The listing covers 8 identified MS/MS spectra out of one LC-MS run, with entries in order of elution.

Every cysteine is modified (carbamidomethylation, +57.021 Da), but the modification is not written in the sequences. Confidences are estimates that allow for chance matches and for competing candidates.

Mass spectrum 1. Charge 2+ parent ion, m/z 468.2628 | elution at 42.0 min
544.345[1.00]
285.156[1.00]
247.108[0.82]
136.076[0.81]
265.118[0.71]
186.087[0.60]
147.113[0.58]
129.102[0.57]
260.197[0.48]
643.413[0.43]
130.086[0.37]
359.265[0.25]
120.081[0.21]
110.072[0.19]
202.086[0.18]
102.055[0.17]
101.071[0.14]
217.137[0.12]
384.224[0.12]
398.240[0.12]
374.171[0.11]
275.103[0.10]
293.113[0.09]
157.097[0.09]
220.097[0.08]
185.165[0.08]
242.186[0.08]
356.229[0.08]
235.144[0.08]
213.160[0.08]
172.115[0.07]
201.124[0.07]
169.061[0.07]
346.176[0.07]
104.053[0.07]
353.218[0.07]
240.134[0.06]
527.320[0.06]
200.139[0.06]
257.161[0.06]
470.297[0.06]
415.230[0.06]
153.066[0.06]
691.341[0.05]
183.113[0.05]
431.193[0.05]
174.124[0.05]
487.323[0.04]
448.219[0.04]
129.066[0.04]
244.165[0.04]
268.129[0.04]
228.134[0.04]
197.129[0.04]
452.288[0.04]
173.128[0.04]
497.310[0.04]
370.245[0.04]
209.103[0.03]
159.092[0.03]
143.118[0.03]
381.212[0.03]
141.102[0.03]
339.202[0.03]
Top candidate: EYVGQVLK
Match confidence: 99%
Calculated monoisotopic mass: 934.5124 Da
Ions assigned:
544.345[1.00] "y5"
285.156[1.00] "int. VGQ"
247.108[0.82] "unknown"
136.076[0.81] "imm(Y)"
265.118[0.71] "a2"
186.087[0.60] "int. GQ"
147.113[0.58] "y1"
129.102[0.57] "y1-H2O"
260.197[0.48] "y2"
643.413[0.43] "y6"
130.086[0.37] "y1-NH3"
359.265[0.25] "y3"
120.081[0.21] "unknown"
110.072[0.19] "unknown"
202.086[0.18] "unknown"
102.055[0.17] "a1"
101.071[0.14] "imm(Q)"
217.137[0.12] "unknown"
384.224[0.12] "int. VGQV"
398.240[0.12] "int. GQVL"
374.171[0.11] "b3-H2O"
275.103[0.10] "b2-H2O"
293.113[0.09] "b2"
157.097[0.09] "int. VG"
220.097[0.08] "unknown"
185.165[0.08] "int. VL-CO"
242.186[0.08] "y2-H2O"
356.229[0.08] "unknown"
235.144[0.08] "unknown"
213.160[0.08] "int. VL"
172.115[0.07] "unknown"
201.124[0.07] "unknown"
169.061[0.07] "unknown"
346.176[0.07] "unknown"
104.053[0.07] "unknown"
353.218[0.07] "unknown"
240.134[0.06] "unknown"
527.320[0.06] "y5-NH3"
200.139[0.06] "int. QV-CO"
257.161[0.06] "unknown"
470.297[0.06] "y4-NH3"
415.230[0.06] "unknown"
153.066[0.06] "unknown"
691.341[0.05] "unknown"
183.113[0.05] "unknown"
431.193[0.05] "b4-H2O"
174.124[0.05] "unknown"
487.323[0.04] "y4"
448.219[0.04] "int. YVGQ"
129.066[0.04] "unknown"
244.165[0.04] "y4 2+"
268.129[0.04] "unknown"
228.134[0.04] "int. QV"
197.129[0.04] "unknown"
452.288[0.04] "unknown"
173.128[0.04] "unknown"
497.310[0.04] "unknown"
370.245[0.04] "unknown"
209.103[0.03] "unknown"
159.092[0.03] "unknown"
143.118[0.03] "unknown"
381.212[0.03] "unknown"
141.102[0.03] "unknown"
339.202[0.03] "unknown"

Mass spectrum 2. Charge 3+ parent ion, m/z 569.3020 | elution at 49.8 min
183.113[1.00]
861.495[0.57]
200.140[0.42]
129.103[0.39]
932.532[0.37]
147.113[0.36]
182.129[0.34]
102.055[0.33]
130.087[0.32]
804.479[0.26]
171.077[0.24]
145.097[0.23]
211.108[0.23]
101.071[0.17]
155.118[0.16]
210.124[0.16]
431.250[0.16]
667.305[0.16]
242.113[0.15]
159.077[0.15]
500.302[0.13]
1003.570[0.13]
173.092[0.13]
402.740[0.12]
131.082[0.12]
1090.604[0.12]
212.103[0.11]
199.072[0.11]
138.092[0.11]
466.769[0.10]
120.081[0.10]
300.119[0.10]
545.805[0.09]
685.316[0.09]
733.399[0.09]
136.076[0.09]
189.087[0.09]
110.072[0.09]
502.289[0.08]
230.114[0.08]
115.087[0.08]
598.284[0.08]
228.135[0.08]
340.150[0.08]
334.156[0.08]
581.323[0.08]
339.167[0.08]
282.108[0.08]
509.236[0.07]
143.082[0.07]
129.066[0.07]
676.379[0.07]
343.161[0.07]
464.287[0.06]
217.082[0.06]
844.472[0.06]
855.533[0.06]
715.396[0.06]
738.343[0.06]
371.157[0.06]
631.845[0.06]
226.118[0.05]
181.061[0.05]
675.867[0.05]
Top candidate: QVESTASAAGPSRFGLK
Match confidence: 99%
Calculated monoisotopic mass: 1704.8795 Da
Ions assigned:
183.113[1.00] "unknown"
861.495[0.57] "y8"
200.140[0.42] "a2"
129.103[0.39] "y1-H2O"
932.532[0.37] "y9"
147.113[0.36] "y1"
182.129[0.34] "unknown"
102.055[0.33] "imm(E)"
130.087[0.32] "y1-NH3"
804.479[0.26] "y7"
171.077[0.24] "int. ST-H2O"
145.097[0.23] "int. TA-CO"
211.108[0.23] "b2-NH3"
101.071[0.17] "a1"
155.118[0.16] "unknown"
210.124[0.16] "b2-H2O"
431.250[0.16] "y8 2+"
667.305[0.16] "unknown"
242.113[0.15] "int. GPS"
159.077[0.15] "int. AS"
500.302[0.13] "unknown"
1003.570[0.13] "y10"
173.092[0.13] "int. TA"
402.740[0.12] "y7 2+"
131.082[0.12] "int. AS-CO"
1090.604[0.12] "y11"
212.103[0.11] "int. ASA-H2O"
199.072[0.11] "int. ES-H2O"
138.092[0.11] "unknown"
466.769[0.10] "y9 2+"
120.081[0.10] "imm(F)"
300.119[0.10] "unknown"
545.805[0.09] "y11 2+"
685.316[0.09] "b7-H2O"
733.399[0.09] "unknown"
136.076[0.09] "unknown"
189.087[0.09] "int. ST"
110.072[0.09] "unknown"
502.289[0.08] "y10 2+"
230.114[0.08] "int. ASA"
115.087[0.08] "int. AA-CO"
598.284[0.08] "b6-H2O"
228.135[0.08] "b2"
340.150[0.08] "b3-NH3"
334.156[0.08] "unknown"
581.323[0.08] "y12 2+"
339.167[0.08] "b3-H2O"
282.108[0.08] "unknown"
509.236[0.07] "unknown"
143.082[0.07] "int. AA"
129.066[0.07] "int. AG"
676.379[0.07] "unknown"
343.161[0.07] "unknown"
464.287[0.06] "y4"
217.082[0.06] "int. ES"
844.472[0.06] "y8-NH3"
855.533[0.06] "unknown"
715.396[0.06] "unknown"
738.343[0.06] "unknown"
371.157[0.06] "unknown"
631.845[0.06] "y13 2+"
226.118[0.05] "int. AGP"
181.061[0.05] "unknown"
675.867[0.05] "unknown"

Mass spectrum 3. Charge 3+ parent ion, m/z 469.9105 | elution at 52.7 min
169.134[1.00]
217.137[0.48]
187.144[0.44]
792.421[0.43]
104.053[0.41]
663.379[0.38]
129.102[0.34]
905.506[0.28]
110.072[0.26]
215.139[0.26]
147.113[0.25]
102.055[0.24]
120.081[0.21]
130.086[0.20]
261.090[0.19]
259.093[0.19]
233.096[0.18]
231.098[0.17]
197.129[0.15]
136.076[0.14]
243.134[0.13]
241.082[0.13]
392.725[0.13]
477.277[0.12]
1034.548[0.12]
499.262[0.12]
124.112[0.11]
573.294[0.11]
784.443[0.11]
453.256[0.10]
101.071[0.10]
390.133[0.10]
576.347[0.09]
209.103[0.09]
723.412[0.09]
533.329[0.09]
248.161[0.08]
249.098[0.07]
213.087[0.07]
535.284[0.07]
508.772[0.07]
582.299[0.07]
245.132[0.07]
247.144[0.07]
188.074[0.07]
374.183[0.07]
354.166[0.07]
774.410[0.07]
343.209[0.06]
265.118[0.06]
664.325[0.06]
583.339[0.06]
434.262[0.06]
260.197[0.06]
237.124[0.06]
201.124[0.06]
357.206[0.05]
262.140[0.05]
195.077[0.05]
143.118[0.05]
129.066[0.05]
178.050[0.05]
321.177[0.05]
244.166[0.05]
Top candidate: LMEELESVRSSK
Match confidence: 99%
Calculated monoisotopic mass: 1406.7075 Da
Ions assigned:
169.134[1.00] "unknown"
217.137[0.48] "a2"
187.144[0.44] "unknown"
792.421[0.43] "y7"
104.053[0.41] "imm(M)"
663.379[0.38] "y6"
129.102[0.34] "y1-H2O"
905.506[0.28] "y8"
110.072[0.26] "unknown"
215.139[0.26] "unknown"
147.113[0.25] "y1"
102.055[0.24] "imm(E)"
120.081[0.21] "unknown"
130.086[0.20] "y1-NH3"
261.090[0.19] "unknown"
259.093[0.19] "unknown"
233.096[0.18] "unknown"
231.098[0.17] "unknown"
197.129[0.15] "unknown"
136.076[0.14] "unknown"
243.134[0.13] "unknown"
241.082[0.13] "unknown"
392.725[0.13] "unknown"
477.277[0.12] "y4"
1034.548[0.12] "y9"
499.262[0.12] "unknown"
124.112[0.11] "unknown"
573.294[0.11] "y10-H2O 2+"
784.443[0.11] "unknown"
453.256[0.10] "y8 2+"
101.071[0.10] "unknown"
390.133[0.10] "int. MEE"
576.347[0.09] "y5"
209.103[0.09] "unknown"
723.412[0.09] "unknown"
533.329[0.09] "unknown"
248.161[0.08] "unknown"
249.098[0.07] "unknown"
213.087[0.07] "unknown"
535.284[0.07] "unknown"
508.772[0.07] "y9-H2O 2+"
582.299[0.07] "y10 2+"
245.132[0.07] "b2"
247.144[0.07] "unknown"
188.074[0.07] "unknown"
374.183[0.07] "unknown"
354.166[0.07] "unknown"
774.410[0.07] "y7-H2O"
343.209[0.06] "int. SVR"
265.118[0.06] "unknown"
664.325[0.06] "unknown"
583.339[0.06] "unknown"
434.262[0.06] "unknown"
260.197[0.06] "unknown"
237.124[0.06] "unknown"
201.124[0.06] "unknown"
357.206[0.05] "unknown"
262.140[0.05] "unknown"
195.077[0.05] "unknown"
143.118[0.05] "unknown"
129.066[0.05] "unknown"
178.050[0.05] "unknown"
321.177[0.05] "y3"
244.166[0.05] "unknown"

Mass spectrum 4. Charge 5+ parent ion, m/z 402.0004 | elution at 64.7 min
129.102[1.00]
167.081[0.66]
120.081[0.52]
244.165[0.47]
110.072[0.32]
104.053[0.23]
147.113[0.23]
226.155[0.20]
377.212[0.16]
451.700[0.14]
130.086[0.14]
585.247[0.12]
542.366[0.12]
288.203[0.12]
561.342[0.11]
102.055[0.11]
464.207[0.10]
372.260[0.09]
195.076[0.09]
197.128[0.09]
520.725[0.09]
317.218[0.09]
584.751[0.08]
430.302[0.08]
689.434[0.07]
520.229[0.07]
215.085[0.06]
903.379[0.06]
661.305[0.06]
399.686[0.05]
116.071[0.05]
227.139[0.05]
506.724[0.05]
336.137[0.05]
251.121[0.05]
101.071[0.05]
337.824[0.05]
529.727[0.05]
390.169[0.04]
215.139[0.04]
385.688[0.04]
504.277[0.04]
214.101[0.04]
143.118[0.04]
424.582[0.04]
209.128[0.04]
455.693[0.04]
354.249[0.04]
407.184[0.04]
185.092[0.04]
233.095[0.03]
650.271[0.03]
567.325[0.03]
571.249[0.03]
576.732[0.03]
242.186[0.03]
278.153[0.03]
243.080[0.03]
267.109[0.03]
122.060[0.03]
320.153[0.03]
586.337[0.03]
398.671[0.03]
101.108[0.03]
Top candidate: QMNQRFDHEMFGLKPK
Match confidence: 90%
Calculated monoisotopic mass: 2004.9662 Da
Ions assigned:
129.102[1.00] "y1-H2O"
167.081[0.66] "unknown"
120.081[0.52] "imm(F)"
244.165[0.47] "y2"
110.072[0.32] "imm(H)"
104.053[0.23] "imm(M)"
147.113[0.23] "y1"
226.155[0.20] "y2-H2O"
377.212[0.16] "unknown"
451.700[0.14] "b7-H2O 2+"
130.086[0.14] "y1-NH3"
585.247[0.12] "b9-NH3 2+"
542.366[0.12] "y5"
288.203[0.12] "unknown"
561.342[0.11] "unknown"
102.055[0.11] "imm(E)"
464.207[0.10] "unknown"
372.260[0.09] "y3"
195.076[0.09] "unknown"
197.128[0.09] "unknown"
520.725[0.09] "b8-NH3 2+"
317.218[0.09] "unknown"
584.751[0.08] "b9-H2O 2+"
430.302[0.08] "unknown"
689.434[0.07] "y6"
520.229[0.07] "b8-H2O 2+"
215.085[0.06] "unknown"
903.379[0.06] "b7-NH3"
661.305[0.06] "unknown"
399.686[0.05] "unknown"
116.071[0.05] "unknown"
227.139[0.05] "y2-NH3"
506.724[0.05] "unknown"
336.137[0.05] "int. MFG"
251.121[0.05] "unknown"
101.071[0.05] "a1"
337.824[0.05] "unknown"
529.727[0.05] "unknown"
390.169[0.04] "unknown"
215.139[0.04] "unknown"
385.688[0.04] "unknown"
504.277[0.04] "unknown"
214.101[0.04] "unknown"
143.118[0.04] "unknown"
424.582[0.04] "unknown"
209.128[0.04] "unknown"
455.693[0.04] "unknown"
354.249[0.04] "y3-H2O"
407.184[0.04] "unknown"
185.092[0.04] "unknown"
233.095[0.03] "unknown"
650.271[0.03] "b10-H2O 2+"
567.325[0.03] "unknown"
571.249[0.03] "unknown"
576.732[0.03] "unknown"
242.186[0.03] "int. LK"
278.153[0.03] "unknown"
243.080[0.03] "b2-NH3"
267.109[0.03] "int. HE"
122.060[0.03] "unknown"
320.153[0.03] "unknown"
586.337[0.03] "unknown"
398.671[0.03] "unknown"
101.108[0.03] "imm(K)"

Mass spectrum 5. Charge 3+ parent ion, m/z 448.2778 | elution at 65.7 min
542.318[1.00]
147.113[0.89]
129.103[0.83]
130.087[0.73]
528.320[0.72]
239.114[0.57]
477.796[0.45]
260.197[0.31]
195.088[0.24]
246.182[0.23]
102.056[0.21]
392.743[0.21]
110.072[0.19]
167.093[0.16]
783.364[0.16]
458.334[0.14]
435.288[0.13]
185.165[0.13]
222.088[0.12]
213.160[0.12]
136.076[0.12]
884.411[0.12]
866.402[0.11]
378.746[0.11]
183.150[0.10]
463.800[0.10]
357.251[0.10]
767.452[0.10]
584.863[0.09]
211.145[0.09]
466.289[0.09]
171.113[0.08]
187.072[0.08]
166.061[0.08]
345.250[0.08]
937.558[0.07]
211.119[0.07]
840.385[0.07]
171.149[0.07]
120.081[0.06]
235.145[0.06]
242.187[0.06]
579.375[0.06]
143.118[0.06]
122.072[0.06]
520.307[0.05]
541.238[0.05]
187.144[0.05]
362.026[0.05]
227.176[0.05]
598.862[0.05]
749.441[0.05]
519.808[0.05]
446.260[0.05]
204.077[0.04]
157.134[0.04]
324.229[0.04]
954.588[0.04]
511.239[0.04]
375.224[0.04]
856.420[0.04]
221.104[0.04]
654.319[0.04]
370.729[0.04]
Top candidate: RRLGLSTLGELK
Match confidence: 90%
Calculated monoisotopic mass: 1341.8092 Da
Ions assigned:
542.318[1.00] "b10 2+"
147.113[0.89] "y1"
129.103[0.83] "y1-H2O"
130.087[0.73] "y1-NH3"
528.320[0.72] "unknown"
239.114[0.57] "unknown"
477.796[0.45] "b9 2+"
260.197[0.31] "y2"
195.088[0.24] "unknown"
246.182[0.23] "unknown"
102.056[0.21] "imm(E)"
392.743[0.21] "b7 2+"
110.072[0.19] "unknown"
167.093[0.16] "unknown"
783.364[0.16] "unknown"
458.334[0.14] "unknown"
435.288[0.13] "unknown"
185.165[0.13] "unknown"
222.088[0.12] "unknown"
213.160[0.12] "unknown"
136.076[0.12] "unknown"
884.411[0.12] "unknown"
866.402[0.11] "unknown"
378.746[0.11] "unknown"
183.150[0.10] "unknown"
463.800[0.10] "unknown"
357.251[0.10] "unknown"
767.452[0.10] "b7-NH3"
584.863[0.09] "unknown"
211.145[0.09] "unknown"
466.289[0.09] "b4-NH3"
171.113[0.08] "unknown"
187.072[0.08] "unknown"
166.061[0.08] "unknown"
345.250[0.08] "unknown"
937.558[0.07] "b9-NH3"
211.119[0.07] "unknown"
840.385[0.07] "unknown"
171.149[0.07] "unknown"
120.081[0.06] "unknown"
235.145[0.06] "unknown"
242.187[0.06] "y2-H2O"
579.375[0.06] "b5-NH3"
143.118[0.06] "unknown"
122.072[0.06] "unknown"
520.307[0.05] "unknown"
541.238[0.05] "unknown"
187.144[0.05] "unknown"
362.026[0.05] "unknown"
227.176[0.05] "unknown"
598.862[0.05] "b11 2+"
749.441[0.05] "unknown"
519.808[0.05] "unknown"
446.260[0.05] "y4"
204.077[0.04] "unknown"
157.134[0.04] "unknown"
324.229[0.04] "unknown"
954.588[0.04] "b9"
511.239[0.04] "unknown"
375.224[0.04] "unknown"
856.420[0.04] "unknown"
221.104[0.04] "unknown"
654.319[0.04] "unknown"
370.729[0.04] "unknown"

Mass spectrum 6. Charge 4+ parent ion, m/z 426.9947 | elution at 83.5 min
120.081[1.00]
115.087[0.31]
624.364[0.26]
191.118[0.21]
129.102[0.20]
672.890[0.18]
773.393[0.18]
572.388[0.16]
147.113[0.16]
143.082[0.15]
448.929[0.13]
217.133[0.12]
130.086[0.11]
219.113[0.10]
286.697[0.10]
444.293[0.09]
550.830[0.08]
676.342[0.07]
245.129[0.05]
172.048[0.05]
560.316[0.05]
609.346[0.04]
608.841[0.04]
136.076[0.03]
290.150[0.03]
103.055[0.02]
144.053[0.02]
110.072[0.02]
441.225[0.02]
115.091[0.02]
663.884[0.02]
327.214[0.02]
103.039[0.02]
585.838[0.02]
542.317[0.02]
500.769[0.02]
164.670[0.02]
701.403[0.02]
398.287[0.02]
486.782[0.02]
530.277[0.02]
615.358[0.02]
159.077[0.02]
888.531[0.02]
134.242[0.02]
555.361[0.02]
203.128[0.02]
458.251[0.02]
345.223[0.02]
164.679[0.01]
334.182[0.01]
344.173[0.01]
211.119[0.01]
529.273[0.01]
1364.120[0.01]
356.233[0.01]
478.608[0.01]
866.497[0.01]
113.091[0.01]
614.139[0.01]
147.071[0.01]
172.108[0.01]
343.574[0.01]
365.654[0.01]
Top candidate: AAFAPFGRISDARVVK
Match confidence: 90%
Calculated monoisotopic mass: 1703.9471 Da
Ions assigned:
120.081[1.00] "imm(F)"
115.087[0.31] "a2"
624.364[0.26] "y11 2+"
191.118[0.21] "int. AF-CO"
129.102[0.20] "y1-H2O"
672.890[0.18] "y12 2+"
773.393[0.18] "unknown"
572.388[0.16] "y5"
147.113[0.16] "y1"
143.082[0.15] "b2"
448.929[0.13] "y12 3+"
217.133[0.12] "int. PF-CO"
130.086[0.11] "y1-NH3"
219.113[0.10] "int. AF"
286.697[0.10] "y5 2+"
444.293[0.09] "unknown"
550.830[0.08] "y10 2+"
676.342[0.07] "unknown"
245.129[0.05] "int. PF"
172.048[0.05] "unknown"
560.316[0.05] "unknown"
609.346[0.04] "unknown"
608.841[0.04] "unknown"
136.076[0.03] "unknown"
290.150[0.03] "b3"
103.055[0.02] "unknown"
144.053[0.02] "unknown"
110.072[0.02] "unknown"
441.225[0.02] "unknown"
115.091[0.02] "unknown"
663.884[0.02] "y12-H2O 2+"
327.214[0.02] "int. GRI"
103.039[0.02] "unknown"
585.838[0.02] "unknown"
542.317[0.02] "y10-NH3 2+"
500.769[0.02] "b10-H2O 2+"
164.670[0.02] "unknown"
701.403[0.02] "unknown"
398.287[0.02] "unknown"
486.782[0.02] "unknown"
530.277[0.02] "unknown"
615.358[0.02] "y11-H2O 2+"
159.077[0.02] "unknown"
888.531[0.02] "unknown"
134.242[0.02] "unknown"
555.361[0.02] "y5-NH3"
203.128[0.02] "unknown"
458.251[0.02] "int. PFGR"
345.223[0.02] "unknown"
164.679[0.01] "unknown"
334.182[0.01] "unknown"
344.173[0.01] "unknown"
211.119[0.01] "unknown"
529.273[0.01] "unknown"
1364.120[0.01] "unknown"
356.233[0.01] "unknown"
478.608[0.01] "unknown"
866.497[0.01] "unknown"
113.091[0.01] "unknown"
614.139[0.01] "unknown"
147.071[0.01] "unknown"
172.108[0.01] "unknown"
343.574[0.01] "unknown"
365.654[0.01] "unknown"

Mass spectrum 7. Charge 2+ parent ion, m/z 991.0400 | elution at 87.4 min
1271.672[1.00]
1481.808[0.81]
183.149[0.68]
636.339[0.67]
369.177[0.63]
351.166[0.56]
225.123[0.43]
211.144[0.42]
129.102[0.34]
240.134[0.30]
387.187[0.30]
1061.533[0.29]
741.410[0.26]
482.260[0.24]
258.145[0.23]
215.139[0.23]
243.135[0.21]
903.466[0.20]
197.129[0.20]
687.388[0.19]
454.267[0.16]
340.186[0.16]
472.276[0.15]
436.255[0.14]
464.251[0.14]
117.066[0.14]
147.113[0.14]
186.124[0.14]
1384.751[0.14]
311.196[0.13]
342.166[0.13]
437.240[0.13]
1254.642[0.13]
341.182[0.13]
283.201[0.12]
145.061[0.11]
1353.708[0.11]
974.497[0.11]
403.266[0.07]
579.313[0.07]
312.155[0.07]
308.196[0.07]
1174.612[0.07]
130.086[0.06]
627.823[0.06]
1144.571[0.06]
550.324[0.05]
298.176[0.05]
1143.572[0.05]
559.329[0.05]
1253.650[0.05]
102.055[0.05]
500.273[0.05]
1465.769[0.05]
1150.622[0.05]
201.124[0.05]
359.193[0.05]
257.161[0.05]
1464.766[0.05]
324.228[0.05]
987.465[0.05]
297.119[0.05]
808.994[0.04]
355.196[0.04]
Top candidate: ELGSLPLPLSASEQRQQK
Match confidence: 99%
Calculated monoisotopic mass: 1980.0640 Da
Ions assigned:
1271.672[1.00] "y11"
1481.808[0.81] "y13"
183.149[0.68] "int. LP-CO"
636.339[0.67] "y11 2+"
369.177[0.63] "b4-H2O"
351.166[0.56] "unknown"
225.123[0.43] "b2-H2O"
211.144[0.42] "int. LP"
129.102[0.34] "y1-H2O"
240.134[0.30] "unknown"
387.187[0.30] "b4"
1061.533[0.29] "y9"
741.410[0.26] "y13 2+"
482.260[0.24] "b5-H2O"
258.145[0.23] "y2-NH3"
215.139[0.23] "a2"
243.135[0.21] "b2"
903.466[0.20] "y7"
197.129[0.20] "unknown"
687.388[0.19] "y5"
454.267[0.16] "unknown"
340.186[0.16] "unknown"
472.276[0.15] "a5"
436.255[0.14] "unknown"
464.251[0.14] "unknown"
117.066[0.14] "int. GS-CO"
147.113[0.14] "y1"
186.124[0.14] "unknown"
1384.751[0.14] "y12"
311.196[0.13] "unknown"
342.166[0.13] "unknown"
437.240[0.13] "unknown"
1254.642[0.13] "y11-NH3"
341.182[0.13] "unknown"
283.201[0.12] "unknown"
145.061[0.11] "int. GS"
1353.708[0.11] "unknown"
974.497[0.11] "y8"
403.266[0.07] "unknown"
579.313[0.07] "b6-H2O"
312.155[0.07] "unknown"
308.196[0.07] "int. PLP"
1174.612[0.07] "y10"
130.086[0.06] "y1-NH3"
627.823[0.06] "y11-NH3 2+"
1144.571[0.06] "unknown"
550.324[0.05] "unknown"
298.176[0.05] "int. SLP"
1143.572[0.05] "unknown"
559.329[0.05] "y4"
1253.650[0.05] "y11-H2O"
102.055[0.05] "a1"
500.273[0.05] "b5"
1465.769[0.05] "y13-NH3 isotope"
1150.622[0.05] "unknown"
201.124[0.05] "int. SL"
359.193[0.05] "a4"
257.161[0.05] "y2-H2O"
1464.766[0.05] "y13-NH3"
324.228[0.05] "int. LPL"
987.465[0.05] "unknown"
297.119[0.05] "unknown"
808.994[0.04] "unknown"
355.196[0.04] "int. GSLP"

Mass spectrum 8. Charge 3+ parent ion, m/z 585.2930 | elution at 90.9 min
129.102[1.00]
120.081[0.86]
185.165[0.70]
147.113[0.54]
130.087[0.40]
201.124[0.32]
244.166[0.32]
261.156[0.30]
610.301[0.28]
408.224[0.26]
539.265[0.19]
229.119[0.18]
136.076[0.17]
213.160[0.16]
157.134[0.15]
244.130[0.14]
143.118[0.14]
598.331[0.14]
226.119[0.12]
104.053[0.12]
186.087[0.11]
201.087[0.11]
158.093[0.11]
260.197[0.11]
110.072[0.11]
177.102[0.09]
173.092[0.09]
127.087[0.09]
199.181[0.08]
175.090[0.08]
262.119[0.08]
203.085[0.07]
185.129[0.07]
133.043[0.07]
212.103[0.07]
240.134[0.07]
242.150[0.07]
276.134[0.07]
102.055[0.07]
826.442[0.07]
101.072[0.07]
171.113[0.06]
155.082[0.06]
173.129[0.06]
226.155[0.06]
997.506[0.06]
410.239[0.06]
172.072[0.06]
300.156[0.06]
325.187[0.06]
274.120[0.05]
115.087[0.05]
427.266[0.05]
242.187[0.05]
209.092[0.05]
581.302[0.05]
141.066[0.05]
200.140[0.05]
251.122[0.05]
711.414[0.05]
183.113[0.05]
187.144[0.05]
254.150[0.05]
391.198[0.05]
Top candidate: KLGQNGLDNGFAMFNK
Match confidence: 99%
Calculated monoisotopic mass: 1752.8617 Da
Ions assigned:
129.102[1.00] "y1-H2O"
120.081[0.86] "imm(F)"
185.165[0.70] "unknown"
147.113[0.54] "y1"
130.087[0.40] "y1-NH3"
201.124[0.32] "unknown"
244.166[0.32] "unknown"
261.156[0.30] "y2"
610.301[0.28] "y5"
408.224[0.26] "y3"
539.265[0.19] "y4"
229.119[0.18] "unknown"
136.076[0.17] "unknown"
213.160[0.16] "unknown"
157.134[0.15] "unknown"
244.130[0.14] "y2-NH3"
143.118[0.14] "unknown"
598.331[0.14] "b6"
226.119[0.12] "unknown"
104.053[0.12] "imm(M)"
186.087[0.11] "unknown"
201.087[0.11] "unknown"
158.093[0.11] "unknown"
260.197[0.11] "unknown"
110.072[0.11] "unknown"
177.102[0.09] "unknown"
173.092[0.09] "unknown"
127.087[0.09] "unknown"
199.181[0.08] "unknown"
175.090[0.08] "unknown"
262.119[0.08] "unknown"
203.085[0.07] "unknown"
185.129[0.07] "unknown"
133.043[0.07] "unknown"
212.103[0.07] "unknown"
240.134[0.07] "unknown"
242.150[0.07] "unknown"
276.134[0.07] "int. GFA"
102.055[0.07] "unknown"
826.442[0.07] "b8"
101.072[0.07] "imm(Q)"
171.113[0.06] "unknown"
155.082[0.06] "unknown"
173.129[0.06] "unknown"
226.155[0.06] "unknown"
997.506[0.06] "b10"
410.239[0.06] "b4-NH3"
172.072[0.06] "unknown"
300.156[0.06] "unknown"
325.187[0.06] "unknown"
274.120[0.05] "unknown"
115.087[0.05] "unknown"
427.266[0.05] "b4"
242.187[0.05] "b2"
209.092[0.05] "unknown"
581.302[0.05] "b6-NH3"
141.066[0.05] "unknown"
200.140[0.05] "unknown"
251.122[0.05] "unknown"
711.414[0.05] "b7"
183.113[0.05] "unknown"
187.144[0.05] "unknown"
254.150[0.05] "unknown"
391.198[0.05] "y3-NH3"

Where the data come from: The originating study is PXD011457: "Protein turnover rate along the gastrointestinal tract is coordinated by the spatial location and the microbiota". Sample species: Mus musculus. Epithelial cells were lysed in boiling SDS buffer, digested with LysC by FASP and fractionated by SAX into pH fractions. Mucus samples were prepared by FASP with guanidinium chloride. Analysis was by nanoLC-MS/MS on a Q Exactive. Sample details: fraction: SAX fraction pH 11. The technique used to fragment the peptides was HCD.